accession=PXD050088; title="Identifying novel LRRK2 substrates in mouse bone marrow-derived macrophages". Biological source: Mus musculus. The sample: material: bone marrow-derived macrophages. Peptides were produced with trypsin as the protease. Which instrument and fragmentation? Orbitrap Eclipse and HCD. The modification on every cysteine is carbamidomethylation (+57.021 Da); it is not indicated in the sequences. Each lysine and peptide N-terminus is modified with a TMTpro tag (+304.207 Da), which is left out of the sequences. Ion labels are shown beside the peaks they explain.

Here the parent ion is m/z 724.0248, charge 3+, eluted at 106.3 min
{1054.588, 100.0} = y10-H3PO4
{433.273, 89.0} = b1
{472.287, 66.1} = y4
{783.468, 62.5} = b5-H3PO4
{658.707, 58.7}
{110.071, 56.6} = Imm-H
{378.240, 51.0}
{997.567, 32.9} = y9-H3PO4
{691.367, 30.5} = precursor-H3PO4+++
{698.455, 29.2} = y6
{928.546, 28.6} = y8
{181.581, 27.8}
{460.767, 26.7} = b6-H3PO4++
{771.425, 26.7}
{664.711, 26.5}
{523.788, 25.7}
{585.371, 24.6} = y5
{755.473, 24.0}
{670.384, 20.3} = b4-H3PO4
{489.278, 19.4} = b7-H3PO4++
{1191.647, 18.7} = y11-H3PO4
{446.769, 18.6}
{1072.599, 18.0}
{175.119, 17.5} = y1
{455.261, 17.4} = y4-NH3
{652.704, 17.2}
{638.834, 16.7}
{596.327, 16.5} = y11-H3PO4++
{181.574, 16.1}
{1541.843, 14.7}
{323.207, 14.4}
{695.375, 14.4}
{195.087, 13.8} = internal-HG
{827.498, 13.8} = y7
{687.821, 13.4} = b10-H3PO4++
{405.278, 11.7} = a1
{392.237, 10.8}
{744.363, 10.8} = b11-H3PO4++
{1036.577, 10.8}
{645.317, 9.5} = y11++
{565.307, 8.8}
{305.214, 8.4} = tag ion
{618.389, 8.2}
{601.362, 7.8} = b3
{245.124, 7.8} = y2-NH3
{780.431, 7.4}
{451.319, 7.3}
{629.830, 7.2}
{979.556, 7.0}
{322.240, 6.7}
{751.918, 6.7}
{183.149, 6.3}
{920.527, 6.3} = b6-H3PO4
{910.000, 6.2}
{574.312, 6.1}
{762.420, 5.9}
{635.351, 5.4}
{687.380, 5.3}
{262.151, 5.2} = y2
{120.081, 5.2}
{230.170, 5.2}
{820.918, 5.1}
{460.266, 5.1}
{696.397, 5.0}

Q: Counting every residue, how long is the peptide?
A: 16 residues in total.

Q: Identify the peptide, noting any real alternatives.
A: QPAS[+79.9663]LHGS[+79.9663]TELLPLSR 98%

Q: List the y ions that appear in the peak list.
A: y1, y2, y4, y5, y6, y7, y8 and y11.